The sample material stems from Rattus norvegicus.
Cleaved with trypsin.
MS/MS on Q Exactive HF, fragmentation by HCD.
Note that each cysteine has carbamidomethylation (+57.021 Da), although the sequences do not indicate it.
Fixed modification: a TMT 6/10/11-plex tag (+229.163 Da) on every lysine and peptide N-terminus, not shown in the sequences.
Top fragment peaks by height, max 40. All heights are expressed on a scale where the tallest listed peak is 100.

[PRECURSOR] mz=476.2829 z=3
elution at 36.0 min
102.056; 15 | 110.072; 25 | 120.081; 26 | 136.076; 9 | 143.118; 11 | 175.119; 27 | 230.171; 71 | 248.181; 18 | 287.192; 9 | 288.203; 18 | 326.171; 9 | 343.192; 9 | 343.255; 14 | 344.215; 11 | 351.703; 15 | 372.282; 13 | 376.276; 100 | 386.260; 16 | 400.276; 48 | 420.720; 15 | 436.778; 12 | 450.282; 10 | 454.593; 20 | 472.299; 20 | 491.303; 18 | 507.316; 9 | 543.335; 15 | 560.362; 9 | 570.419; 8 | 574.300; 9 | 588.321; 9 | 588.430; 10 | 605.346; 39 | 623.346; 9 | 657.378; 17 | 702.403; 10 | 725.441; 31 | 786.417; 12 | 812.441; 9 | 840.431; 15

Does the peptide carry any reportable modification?
The answer is no.

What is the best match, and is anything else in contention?
GIPLDPNDK
Confidence: 0.99

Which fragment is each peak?
230.171 = tag ion; 287.192 = b(1); 326.171 = internal PLD; 343.192 = y(4)-NH3++; 351.703 = y(4)++; 372.282 = a(2); 376.276 = y(1); 400.276 = b(2); 491.303 = y(2); 588.321 = y(3)-NH3; 605.346 = y(3); 702.403 = y(4); 725.441 = b(5)